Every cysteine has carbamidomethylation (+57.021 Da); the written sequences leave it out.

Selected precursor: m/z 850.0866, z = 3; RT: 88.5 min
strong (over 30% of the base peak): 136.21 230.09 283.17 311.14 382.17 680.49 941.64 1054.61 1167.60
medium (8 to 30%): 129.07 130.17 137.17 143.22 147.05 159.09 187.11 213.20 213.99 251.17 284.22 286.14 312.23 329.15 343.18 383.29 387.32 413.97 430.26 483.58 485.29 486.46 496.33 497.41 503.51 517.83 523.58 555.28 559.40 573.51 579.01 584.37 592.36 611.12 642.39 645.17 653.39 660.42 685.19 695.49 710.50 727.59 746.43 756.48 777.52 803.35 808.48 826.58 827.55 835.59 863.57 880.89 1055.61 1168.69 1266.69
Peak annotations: {"147.05": "y1 +K", "496.33": "y4 +DAY", "611.12": "y5 +D", "413.97": "y7 2+ +SK", "941.64": "y8 +D", "1054.61": "y9 +I", "1167.60": "y10 +I", "584.37": "y10 2+", "1266.69": "y11 +V", "485.29": "y13 3+ +SV", "523.58": "y14 3+ +D", "863.57": "y16 2+ +GT", "311.14": "b2 +YF", "382.17": "b3 +A", "710.50": "b6 +VND", "592.36": "b11 2+", "129.07": "y1-H2O", "808.48": "y7-H2O", "283.17": "a2", "826.58": "y7 or y15-NH3 2+", "136.21": "Imm-Y", "1055.61": "y9 iso1", "1168.69": "y10 iso1"}
Peptide call: YFAVNDLGTDSVVIIDSKDDAYK - firm
Chemical formula: C114H174N26O40
Calculated monoisotopic mass: 2547.2381 Da
Intensity explained: 50%
Cleavages seen: 15 of 22
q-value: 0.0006
From protein: 6-phosphogluconolactonase (FOXG_10324, A0A0J9VG67)
Location: 184-206
Observed mass: 2547.238 Da

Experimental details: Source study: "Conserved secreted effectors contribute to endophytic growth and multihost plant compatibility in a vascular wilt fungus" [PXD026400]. The material is from Fusarium oxysporum f. sp. lycopersici 4287. The study looks for fungal effectors (Early Root Compatibility effectors) that Fusarium oxysporum secretes during early growth on host and non-host plant roots. Secreted proteins were profiled by LC-MS/MS from apoplastic fluid of infected tomato roots or from fungal culture filtrate. Only one run, likely a culture filtrate sample, is included here. Experimental condition: strain: 4287; extract: secreted proteins, 3 kDa cutoff concentrate, in-gel trypsin digest. The proteins had been digested by trypsin. Instrument for these spectra: LTQ Orbitrap Elite. Fragment tolerance: 0.5 m/z.